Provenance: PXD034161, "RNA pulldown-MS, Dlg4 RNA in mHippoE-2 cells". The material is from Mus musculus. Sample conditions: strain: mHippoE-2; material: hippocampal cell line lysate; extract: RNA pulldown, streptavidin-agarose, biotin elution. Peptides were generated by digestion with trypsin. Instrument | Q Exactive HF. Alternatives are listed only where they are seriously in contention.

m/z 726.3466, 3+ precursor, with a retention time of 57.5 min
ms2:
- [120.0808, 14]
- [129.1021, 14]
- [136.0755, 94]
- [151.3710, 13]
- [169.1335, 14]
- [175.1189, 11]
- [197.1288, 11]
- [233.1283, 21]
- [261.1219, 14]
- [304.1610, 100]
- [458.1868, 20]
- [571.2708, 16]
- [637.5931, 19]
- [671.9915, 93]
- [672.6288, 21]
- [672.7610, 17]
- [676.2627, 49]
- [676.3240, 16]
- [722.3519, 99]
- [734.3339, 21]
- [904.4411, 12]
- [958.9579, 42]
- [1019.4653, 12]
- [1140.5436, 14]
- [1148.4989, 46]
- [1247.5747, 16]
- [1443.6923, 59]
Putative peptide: YPSGSEIPVVEDEEKVDER, probability 90%
Mods: none | Chemical formula: C93H145N23O37 | Calculated mass: 2176.0172 Da | Explained intensity: 80% | Bond coverage: 9 of 18 | From protein: Supervillin (Svil, Q8K4L3) | Residues: 630-648 | Organism: Mus musculus
Explained peaks: 136.08: Imm-Y, 169.13: internal PV-CO, 175.12: y1+, 197.13: internal PV, 233.13: a2+, 261.12: b2+, 304.16: y2+, 458.19: internal PSGSE, 571.27: internal PSGSEI, 671.99: y18+++, 722.35: y12++, 734.33: b7+, 904.44: y7+, 958.96: y17++, 1019.47: y8+, 1148.50: y9+, 1247.57: y10+, 1443.69: y12+